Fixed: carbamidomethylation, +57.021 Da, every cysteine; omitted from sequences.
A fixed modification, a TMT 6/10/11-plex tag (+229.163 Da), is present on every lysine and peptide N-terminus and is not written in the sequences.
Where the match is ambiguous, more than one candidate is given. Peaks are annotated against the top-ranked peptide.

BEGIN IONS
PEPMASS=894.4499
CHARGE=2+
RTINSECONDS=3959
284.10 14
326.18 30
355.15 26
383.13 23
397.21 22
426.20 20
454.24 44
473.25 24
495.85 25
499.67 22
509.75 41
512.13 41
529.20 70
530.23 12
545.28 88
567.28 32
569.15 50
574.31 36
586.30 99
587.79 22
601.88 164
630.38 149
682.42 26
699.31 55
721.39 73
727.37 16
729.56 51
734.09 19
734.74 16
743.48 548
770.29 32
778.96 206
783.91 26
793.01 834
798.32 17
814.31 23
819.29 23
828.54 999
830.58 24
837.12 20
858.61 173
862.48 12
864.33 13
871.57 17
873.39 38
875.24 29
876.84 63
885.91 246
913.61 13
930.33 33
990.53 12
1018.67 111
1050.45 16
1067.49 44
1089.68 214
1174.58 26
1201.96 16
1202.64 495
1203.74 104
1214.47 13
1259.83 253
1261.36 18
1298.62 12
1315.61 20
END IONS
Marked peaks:
m/z 473.25: b3+
m/z 512.13: y5-NH3+
m/z 529.20: y5+
m/z 530.23: y5+ isotope
m/z 545.28: b8++
m/z 569.15: y6-NH3+
m/z 574.31: b4+
m/z 586.30: y6+
m/z 601.88: b9++
m/z 630.38: b10++
m/z 682.42: y7-NH3+
m/z 699.31: y7+
m/z 721.39: b5+
m/z 743.48: b12++
m/z 770.29: y8+
m/z 793.01: b13++
m/z 828.54: b14++
m/z 830.58: a6+
m/z 858.61: b6+
m/z 930.33: y9+
m/z 1018.67: b7+
m/z 1067.49: y10+
m/z 1089.68: b8+
m/z 1174.58: a9+
m/z 1202.64: b9+
m/z 1203.74: b9+ isotope
m/z 1259.83: b10+
ID: GSVTFHCALGPEVAN 99%
PTMs: only the fixed ones | Theoretical neutral mass: 1786.8875 Da | Explained intensity: 79% | Bond coverage: 11 of 14 | Organism: Homo sapiens | Precursor neutral mass: 1786.885 Da | Specificity: one end was not made by the enzyme

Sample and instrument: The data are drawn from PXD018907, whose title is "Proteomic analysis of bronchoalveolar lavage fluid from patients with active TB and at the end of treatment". The sample was prepared from Homo sapiens. BALF supernatant filtered, concentrated, albumin/IgG depleted, acetone precipitated, FASP trypsin digestion, TMT 10-plex labelling, pooled, C18 StageTip high-pH fractionation (10 fractions); nanoLC C18, Orbitrap Fusion Lumos, positive DDA SPS-MS3. The sample: material: bronchoalveolar lavage fluid supernatant; mixed groups: active TB pretreatment and end of treatment in one TMT set; extract: albumin and IgG depleted, C18 StageTip fractionated peptides; fraction: fraction 3. The sample was digested using trypsin. The instrument in this experiment was Orbitrap Fusion Lumos; ions were fragmented by CID. Expect fragment mass errors of up to 0.5 m/z.